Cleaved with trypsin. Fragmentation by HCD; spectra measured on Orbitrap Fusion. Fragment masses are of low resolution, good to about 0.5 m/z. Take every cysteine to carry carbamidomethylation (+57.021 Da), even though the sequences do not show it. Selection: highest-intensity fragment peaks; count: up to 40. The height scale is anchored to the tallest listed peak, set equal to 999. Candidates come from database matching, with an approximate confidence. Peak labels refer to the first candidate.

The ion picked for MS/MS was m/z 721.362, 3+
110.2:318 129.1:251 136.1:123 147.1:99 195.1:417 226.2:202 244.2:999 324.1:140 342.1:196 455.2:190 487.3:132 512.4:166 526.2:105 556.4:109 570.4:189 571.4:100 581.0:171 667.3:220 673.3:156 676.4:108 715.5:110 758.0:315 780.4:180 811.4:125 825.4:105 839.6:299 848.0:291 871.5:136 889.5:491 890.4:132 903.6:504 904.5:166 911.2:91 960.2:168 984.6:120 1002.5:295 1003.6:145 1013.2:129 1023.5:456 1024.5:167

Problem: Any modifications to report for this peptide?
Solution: No, none.

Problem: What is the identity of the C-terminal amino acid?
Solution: The residue is lysine (K).

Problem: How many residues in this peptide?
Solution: A total of 18 residues.

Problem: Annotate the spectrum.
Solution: 147.1 (y1+), 244.2 (y2+), 811.4 (y6+), 1023.5 (y8+), 512.4 (y8++), 581.0 (y9++), 911.2 (y15++), 984.6 (y16++), 1013.2 (y17++), 195.1 (b2+), 342.1 (b3+), 455.2 (b4+), 526.2 (b5+), 673.3 (b6+), 889.5 (b8+), 1002.5 (b9+), 570.4 (b10++), 676.4 (b12++), 758.0 (b13++), 839.6 (b14++), 903.6 (b15++), 960.2 (b16++), 129.1 (y1-H2O+), 226.2 (y2-H2O+), 324.1 (b3-H2O+), 871.5 (b8-H2O+), 715.5 (precursor-H2O+++), 110.2 (Imm-H), 136.1 (Imm-Y), 890.4 (b8+ isotope), 1003.6 (b9+ isotope), 1024.5 (y8+ isotope)

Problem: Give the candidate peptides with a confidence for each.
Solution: {"HGFLAFSEIHPDYYQIPK": "99%"}

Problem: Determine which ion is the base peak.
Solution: The ion y2+ accounts for m/z 244.2: the last 2 residues (PK), charge 1+.